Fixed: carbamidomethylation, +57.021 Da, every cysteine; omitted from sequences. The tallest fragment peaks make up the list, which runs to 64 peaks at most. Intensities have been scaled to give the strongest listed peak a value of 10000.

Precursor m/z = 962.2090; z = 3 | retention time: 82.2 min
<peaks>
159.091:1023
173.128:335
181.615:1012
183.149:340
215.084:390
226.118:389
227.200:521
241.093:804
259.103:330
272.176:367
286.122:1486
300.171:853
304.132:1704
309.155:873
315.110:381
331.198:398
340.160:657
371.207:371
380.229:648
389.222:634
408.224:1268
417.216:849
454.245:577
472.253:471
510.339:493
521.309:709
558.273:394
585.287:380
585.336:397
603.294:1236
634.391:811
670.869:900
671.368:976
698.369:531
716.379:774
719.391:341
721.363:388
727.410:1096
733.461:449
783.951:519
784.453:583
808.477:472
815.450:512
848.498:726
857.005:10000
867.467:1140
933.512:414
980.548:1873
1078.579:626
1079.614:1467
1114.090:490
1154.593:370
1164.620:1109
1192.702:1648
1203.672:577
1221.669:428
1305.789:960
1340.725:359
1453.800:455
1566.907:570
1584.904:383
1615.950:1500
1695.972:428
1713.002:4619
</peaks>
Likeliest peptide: MTALWLVNGSVPPNVLLVLNNEHLIK (confidence 99%)
Elemental formula: C133H218N34O35S; Calculated monoisotopic mass: 2883.6045 Da; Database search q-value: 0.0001; Protein: Protein krasavietz (kra, Q9VNE2); Species: Drosophila melanogaster; Measured neutral mass: 2883.605 Da
Explained peaks:
<peaks>
159.091:1023 <imm. W>
173.128:335 <unassigned>
181.615:1012 <unassigned>
183.149:340 <unassigned>
215.084:390 <b2-H2O>
226.118:389 <unassigned>
227.200:521 <unassigned>
241.093:804 <NGS-H2O internal>
259.103:330 <NGS internal>
272.176:367 <LW-CO internal>
286.122:1486 <b3-H2O>
300.171:853 <LW internal>
304.132:1704 <b3>
309.155:873 <PPN internal>
315.110:381 <unassigned>
331.198:398 <unassigned>
340.160:657 <unassigned>
371.207:371 <ALW internal>
380.229:648 <unassigned>
389.222:634 <a4>
408.224:1268 <VPPN internal>
417.216:849 <b4>
454.245:577 <unassigned>
472.253:471 <TALW internal>
510.339:493 <y4>
521.309:709 <PPNVL internal>
558.273:394 <unassigned>
585.287:380 <b5-H2O>
585.336:397 <unassigned>
603.294:1236 <b5>
634.391:811 <PPNVLL internal>
670.869:900 <unassigned>
671.368:976 <unassigned>
698.369:531 <b6-H2O>
716.379:774 <b6>
719.391:341 <unassigned>
721.363:388 <unassigned>
727.410:1096 <unassigned>
733.461:449 <unassigned>
783.951:519 <unassigned>
784.453:583 <unassigned>
808.477:472 <y14²⁺>
815.450:512 <b7>
848.498:726 <y15-NH3²⁺>
857.005:10000 <y15²⁺>
867.467:1140 <y7>
933.512:414 <unassigned>
980.548:1873 <y8>
1078.579:626 <unassigned>
1079.614:1467 <y9>
1114.090:490 <unassigned>
1154.593:370 <b11-H2O>
1164.620:1109 <unassigned>
1192.702:1648 <y10>
1203.672:577 <unassigned>
1221.669:428 <unassigned>
1305.789:960 <y11>
1340.725:359 <unassigned>
1453.800:455 <unassigned>
1566.907:570 <unassigned>
1584.904:383 <unassigned>
1615.950:1500 <y14>
1695.972:428 <y15-NH3>
1713.002:4619 <y15>
</peaks>

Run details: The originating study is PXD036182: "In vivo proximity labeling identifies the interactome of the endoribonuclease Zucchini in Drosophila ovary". organism=Drosophila melanogaster. TurboID proximity labeling in Drosophila ovaries was used to map the proximal proteome of the piRNA biogenesis endoribonuclease Zucchini (Zuc). Biotinylated peptides from ovaries expressing Zuc-TurboID were compared with a control TurboID construct, here a nuclear export signal (NES) TurboID. Sample details: material: ovary; genotype: transgenic Zucchini-TurboID; treatment: bait: Zucchini-TurboID; extract: streptavidin-enriched biotinylated peptides. The peptides result from digestion with trypsin. MS instrument: Orbitrap Eclipse | fragmentation: HCD.